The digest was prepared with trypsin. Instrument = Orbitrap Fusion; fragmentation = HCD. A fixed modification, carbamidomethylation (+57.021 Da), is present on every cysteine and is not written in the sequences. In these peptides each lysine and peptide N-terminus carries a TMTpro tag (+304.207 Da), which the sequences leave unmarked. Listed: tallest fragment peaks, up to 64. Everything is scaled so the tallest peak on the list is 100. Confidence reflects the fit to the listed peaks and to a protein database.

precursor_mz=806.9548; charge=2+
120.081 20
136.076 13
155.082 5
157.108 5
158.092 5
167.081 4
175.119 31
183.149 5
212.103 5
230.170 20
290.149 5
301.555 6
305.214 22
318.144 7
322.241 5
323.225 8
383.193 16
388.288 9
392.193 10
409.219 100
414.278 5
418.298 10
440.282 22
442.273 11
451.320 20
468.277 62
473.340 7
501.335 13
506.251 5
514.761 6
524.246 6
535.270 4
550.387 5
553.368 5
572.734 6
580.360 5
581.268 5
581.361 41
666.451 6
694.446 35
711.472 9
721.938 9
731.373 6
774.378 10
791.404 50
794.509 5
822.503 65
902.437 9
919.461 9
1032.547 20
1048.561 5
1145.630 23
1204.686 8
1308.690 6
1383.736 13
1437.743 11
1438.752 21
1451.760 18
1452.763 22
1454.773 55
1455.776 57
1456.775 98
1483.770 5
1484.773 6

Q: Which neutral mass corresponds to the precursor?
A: Mass (neutral) 1611.895 Da, computed as (m/z − 1.00728) × 2.

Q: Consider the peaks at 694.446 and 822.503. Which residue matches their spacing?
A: It works out to 128.057, which fits glutamine (Q) (residue mass 128.059).

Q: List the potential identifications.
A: YLLQPLGDFSR
Probability correct: 99%

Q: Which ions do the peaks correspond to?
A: 175.119 y1, 409.219 y3, 524.246 y4, 581.268 y5, 791.404 y7, 919.461 y8, 1032.547 y9, 1145.630 y10, 468.277 b1, 581.361 b2, 694.446 b3, 822.503 b4, 1204.686 b8, 157.108 y1-H2O, 158.092 y1-NH3, 392.193 y3-NH3, 774.378 y7-NH3, 902.437 y8-NH3, 440.282 a1, 553.368 a2, 666.451 a3, 794.509 a4, 383.193 internal-PLGD, 120.081 imm(F), 136.076 imm(Y), 305.214 intact tag

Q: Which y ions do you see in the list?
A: y1, y3, y4, y5, y7, y8, y9 and y10.